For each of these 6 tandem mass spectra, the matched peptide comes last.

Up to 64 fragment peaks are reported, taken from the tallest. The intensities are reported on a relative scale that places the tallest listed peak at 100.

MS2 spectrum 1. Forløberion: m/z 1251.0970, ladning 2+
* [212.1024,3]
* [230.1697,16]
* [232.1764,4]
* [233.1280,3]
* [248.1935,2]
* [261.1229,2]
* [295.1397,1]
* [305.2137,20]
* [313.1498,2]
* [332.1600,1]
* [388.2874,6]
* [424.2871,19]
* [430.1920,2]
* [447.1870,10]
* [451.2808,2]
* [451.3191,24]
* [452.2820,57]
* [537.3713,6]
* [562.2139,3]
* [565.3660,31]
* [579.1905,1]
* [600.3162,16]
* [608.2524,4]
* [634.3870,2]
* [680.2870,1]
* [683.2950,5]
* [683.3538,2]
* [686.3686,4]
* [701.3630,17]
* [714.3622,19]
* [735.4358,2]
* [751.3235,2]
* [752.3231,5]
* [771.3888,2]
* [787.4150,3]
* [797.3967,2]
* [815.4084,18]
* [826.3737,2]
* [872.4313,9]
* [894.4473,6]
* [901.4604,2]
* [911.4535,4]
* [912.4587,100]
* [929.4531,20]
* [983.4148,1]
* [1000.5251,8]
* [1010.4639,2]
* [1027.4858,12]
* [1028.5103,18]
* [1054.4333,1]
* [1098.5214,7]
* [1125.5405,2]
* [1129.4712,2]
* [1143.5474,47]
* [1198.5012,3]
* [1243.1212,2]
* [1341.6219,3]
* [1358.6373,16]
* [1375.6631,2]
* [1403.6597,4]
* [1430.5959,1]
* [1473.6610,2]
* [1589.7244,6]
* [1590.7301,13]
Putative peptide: [+304.2071]-FLC[+45.9877]TGGVDPYADPNTC[+45.9877]K[+304.2071]
Confidence: strong
Close rivals: none close
Peaks accounted for: 212.10: int. PN; 233.13: int. PY-CO; 261.12: int. PY; 295.14: int. PNT-H2O; 305.21: whole tag; 313.15: int. PNT; 332.16: int. PYA; 424.29: a1; 447.19: int. DPYA; 451.32: y1; 452.28: b1; 537.37: a2; 565.37: b2; 600.32: y2; 683.35: y3-H2O; 686.37: a3; 701.36: y3; 714.36: b3; 787.42: a4; 797.40: b4-H2O; 815.41: b4; 872.43: b5; 894.45: y5-H2O; 901.46: a6; 912.46: y5; 929.45: b6; 1010.46: y6-NH3; 1027.49: y6; 1098.52: y7; 1125.54: b8-H2O; 1143.55: b8; 1341.62: y9-NH3; 1358.64: y9; 1375.66: a10; 1403.66: b10; 1473.66: y10; 1589.72: b12

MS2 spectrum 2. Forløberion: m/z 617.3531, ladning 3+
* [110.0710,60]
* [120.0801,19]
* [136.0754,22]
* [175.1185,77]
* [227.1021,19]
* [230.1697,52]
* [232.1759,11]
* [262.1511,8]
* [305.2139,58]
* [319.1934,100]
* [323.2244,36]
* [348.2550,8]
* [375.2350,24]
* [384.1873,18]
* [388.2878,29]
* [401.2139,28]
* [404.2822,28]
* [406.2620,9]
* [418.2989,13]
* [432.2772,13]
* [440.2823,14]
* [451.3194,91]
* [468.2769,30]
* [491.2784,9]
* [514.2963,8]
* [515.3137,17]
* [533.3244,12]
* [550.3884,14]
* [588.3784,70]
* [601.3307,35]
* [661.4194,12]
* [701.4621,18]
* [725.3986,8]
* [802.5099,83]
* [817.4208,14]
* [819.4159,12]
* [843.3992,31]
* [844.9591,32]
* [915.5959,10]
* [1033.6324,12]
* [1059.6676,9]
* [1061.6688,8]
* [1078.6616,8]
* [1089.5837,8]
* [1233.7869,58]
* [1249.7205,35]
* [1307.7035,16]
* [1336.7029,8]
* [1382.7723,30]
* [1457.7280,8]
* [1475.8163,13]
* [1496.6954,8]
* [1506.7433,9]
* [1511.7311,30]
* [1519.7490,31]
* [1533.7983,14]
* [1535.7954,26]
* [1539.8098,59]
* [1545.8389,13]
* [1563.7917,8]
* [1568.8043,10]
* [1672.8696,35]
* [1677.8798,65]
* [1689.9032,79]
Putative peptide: [TMTpro]-YWYK[TMTpro]PEISR
Confidence: very strong
Close rivals: none close
Species: Mus musculus
Peaks accounted for: 136.08: Imm-Y; 175.12: y1; 262.15: y2; 305.21: whole tag; 375.24: y3; 440.28: a1; 468.28: b1; 601.33: y5; 817.42: b3; 1033.63: y6; 1249.72: b4; 1382.77: y8; 1475.82: b6

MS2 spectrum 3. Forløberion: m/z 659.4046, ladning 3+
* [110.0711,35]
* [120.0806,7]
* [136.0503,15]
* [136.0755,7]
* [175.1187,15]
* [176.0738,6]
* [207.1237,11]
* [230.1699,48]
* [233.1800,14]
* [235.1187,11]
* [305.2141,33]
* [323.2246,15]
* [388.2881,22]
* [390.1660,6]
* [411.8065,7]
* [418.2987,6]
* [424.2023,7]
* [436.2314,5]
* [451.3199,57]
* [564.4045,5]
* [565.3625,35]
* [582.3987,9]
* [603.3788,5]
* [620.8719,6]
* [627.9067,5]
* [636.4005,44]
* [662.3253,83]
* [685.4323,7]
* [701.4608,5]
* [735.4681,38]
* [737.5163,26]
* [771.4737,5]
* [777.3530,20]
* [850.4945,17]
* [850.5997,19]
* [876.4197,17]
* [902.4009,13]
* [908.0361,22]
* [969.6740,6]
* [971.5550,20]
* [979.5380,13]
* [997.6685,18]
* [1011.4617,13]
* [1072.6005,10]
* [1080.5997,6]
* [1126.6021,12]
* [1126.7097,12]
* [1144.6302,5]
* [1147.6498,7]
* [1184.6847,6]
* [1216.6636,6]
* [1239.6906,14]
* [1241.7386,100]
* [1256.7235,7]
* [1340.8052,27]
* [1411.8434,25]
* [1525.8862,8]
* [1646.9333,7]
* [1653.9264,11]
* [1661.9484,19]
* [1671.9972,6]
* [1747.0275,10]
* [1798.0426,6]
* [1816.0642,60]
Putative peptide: [TMTpro]-K[TMTpro]LFEDVANK[TMTpro]
Confidence: very strong
Close rivals: none close
Species: Mus musculus
Peaks accounted for: 120.08: Imm-F; 305.21: whole tag; 451.32: y1; 565.36: y2; 636.40: y3; 735.47: y4; 737.52: b1; 850.49: y5; 850.60: b2; 969.67: a3; 979.54: y6; 997.67: b3; 1126.60: y7; 1126.71: b4; 1239.69: y8; 1241.74: b5; 1340.81: b6; 1411.84: b7; 1525.89: b8

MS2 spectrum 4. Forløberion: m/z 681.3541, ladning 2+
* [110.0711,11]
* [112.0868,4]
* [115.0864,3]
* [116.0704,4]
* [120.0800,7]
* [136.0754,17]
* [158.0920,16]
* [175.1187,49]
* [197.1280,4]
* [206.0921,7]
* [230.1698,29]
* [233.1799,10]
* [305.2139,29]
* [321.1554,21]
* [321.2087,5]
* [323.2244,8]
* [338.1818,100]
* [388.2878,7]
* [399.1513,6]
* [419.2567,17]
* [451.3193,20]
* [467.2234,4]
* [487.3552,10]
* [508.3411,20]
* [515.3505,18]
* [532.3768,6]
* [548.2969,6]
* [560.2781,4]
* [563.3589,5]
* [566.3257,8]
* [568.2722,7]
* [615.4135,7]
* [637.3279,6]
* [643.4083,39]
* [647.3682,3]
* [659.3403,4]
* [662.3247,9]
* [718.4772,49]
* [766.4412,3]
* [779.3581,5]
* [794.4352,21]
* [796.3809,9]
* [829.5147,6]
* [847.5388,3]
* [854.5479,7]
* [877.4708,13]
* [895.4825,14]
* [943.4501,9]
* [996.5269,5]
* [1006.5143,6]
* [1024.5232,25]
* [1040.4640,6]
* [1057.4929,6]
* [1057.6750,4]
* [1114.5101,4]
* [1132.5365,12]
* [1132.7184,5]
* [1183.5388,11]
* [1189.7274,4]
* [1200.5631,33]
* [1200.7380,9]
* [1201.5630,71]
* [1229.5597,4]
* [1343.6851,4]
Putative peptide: [TMTpro]-NFDLTEYR
Confidence: very strong
Close rivals: none close
Peaks accounted for: 112.09: Imm-R-NH3; 120.08: Imm-F; 136.08: Imm-Y; 158.09: y1-NH3; 175.12: y1; 305.21: whole tag; 321.16: y2-NH3; 338.18: y2; 419.26: b1; 467.22: y3; 566.33: b2; 568.27: y4; 766.44: a4; 779.36: y6-NH3; 794.44: b4; 796.38: y6; 877.47: b5-H2O; 895.48: b5; 943.45: y7; 996.53: a6; 1006.51: b6-H2O; 1024.52: b6

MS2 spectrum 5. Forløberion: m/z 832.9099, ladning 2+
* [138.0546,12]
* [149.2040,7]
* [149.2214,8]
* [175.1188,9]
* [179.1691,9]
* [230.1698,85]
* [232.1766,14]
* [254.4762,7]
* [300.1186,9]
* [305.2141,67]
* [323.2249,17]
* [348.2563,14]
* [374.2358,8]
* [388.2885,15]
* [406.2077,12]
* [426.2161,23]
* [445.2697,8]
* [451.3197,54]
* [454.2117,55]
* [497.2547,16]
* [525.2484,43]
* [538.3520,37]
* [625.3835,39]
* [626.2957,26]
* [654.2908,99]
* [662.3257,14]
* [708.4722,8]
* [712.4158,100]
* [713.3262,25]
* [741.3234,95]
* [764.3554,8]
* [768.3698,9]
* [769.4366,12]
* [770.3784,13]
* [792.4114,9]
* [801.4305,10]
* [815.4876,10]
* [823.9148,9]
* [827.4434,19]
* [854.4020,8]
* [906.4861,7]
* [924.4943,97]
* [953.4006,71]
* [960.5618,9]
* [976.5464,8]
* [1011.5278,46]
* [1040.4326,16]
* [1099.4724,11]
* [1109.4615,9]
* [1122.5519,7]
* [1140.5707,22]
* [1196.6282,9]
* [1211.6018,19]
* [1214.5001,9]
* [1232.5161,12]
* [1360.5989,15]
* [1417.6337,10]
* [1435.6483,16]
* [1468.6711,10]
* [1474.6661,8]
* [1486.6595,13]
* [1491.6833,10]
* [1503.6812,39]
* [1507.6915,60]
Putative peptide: [+304.2071]-C[+45.9877]AESPDSSSK[+304.2071]
Confidence: strong
Close rivals: none close
Species: Mus musculus
Peaks accounted for: 300.12: int. SPD; 305.21: whole tag; 426.22: a1; 451.32: y1; 454.21: b1; 497.25: a2; 525.25: b2; 538.35: y2; 625.38: y3; 626.30: a3; 654.29: b3; 712.42: y4; 713.33: a4; 741.32: b4; 827.44: y5; 906.49: y6-H2O; 924.49: y6; 953.40: b6; 1011.53: y7; 1040.43: b7; 1109.46: b8-H2O; 1122.55: y8-H2O; 1140.57: y8; 1211.60: y9; 1214.50: b9

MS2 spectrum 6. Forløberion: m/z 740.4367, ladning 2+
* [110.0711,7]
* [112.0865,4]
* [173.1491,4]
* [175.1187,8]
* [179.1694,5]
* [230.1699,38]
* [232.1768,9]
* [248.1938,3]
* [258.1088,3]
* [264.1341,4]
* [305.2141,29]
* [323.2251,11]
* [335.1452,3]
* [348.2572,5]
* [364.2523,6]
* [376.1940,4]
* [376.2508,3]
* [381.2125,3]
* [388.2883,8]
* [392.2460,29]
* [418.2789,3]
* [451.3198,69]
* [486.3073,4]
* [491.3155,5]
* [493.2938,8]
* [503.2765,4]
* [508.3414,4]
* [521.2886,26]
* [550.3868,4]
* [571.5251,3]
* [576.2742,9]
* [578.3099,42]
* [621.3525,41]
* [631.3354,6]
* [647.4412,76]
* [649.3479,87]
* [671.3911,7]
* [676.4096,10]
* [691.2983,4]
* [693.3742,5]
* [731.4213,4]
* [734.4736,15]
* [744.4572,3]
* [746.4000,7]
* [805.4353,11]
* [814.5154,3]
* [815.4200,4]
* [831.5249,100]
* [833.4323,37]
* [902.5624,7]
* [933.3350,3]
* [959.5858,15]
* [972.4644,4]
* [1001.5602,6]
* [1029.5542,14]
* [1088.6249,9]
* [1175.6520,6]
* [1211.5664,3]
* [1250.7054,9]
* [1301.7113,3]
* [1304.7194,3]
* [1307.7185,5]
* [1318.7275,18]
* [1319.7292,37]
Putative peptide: [TMTpro]-SEGAPSPVK[TMTpro]
Confidence: very strong
Close rivals: none close
Species: Mus musculus
Peaks accounted for: 258.11: int. EGA; 305.21: whole tag; 364.25: a1; 381.21: int. PSPV; 392.25: b1; 451.32: y1; 493.29: a2; 503.28: b2-H2O; 521.29: b2; 550.39: y2; 578.31: b3; 621.35: a4; 631.34: b4-H2O; 647.44: y3; 649.35: b4; 734.47: y4; 746.40: b5; 805.44: a6; 815.42: b6-H2O; 831.52: y5; 833.43: b6; 902.56: y6; 959.59: y7; 1001.56: a8; 1029.55: b8; 1088.62: y8

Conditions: Taxon: Mus musculus. Sample conditions: strain: C57BL/6J; genotype: wild type; mixed in run: ages 6, 15, 24 and 30 months. Protein digestion was performed with trypsin. The mass spectrometer used for acquisition was Orbitrap Fusion Lumos.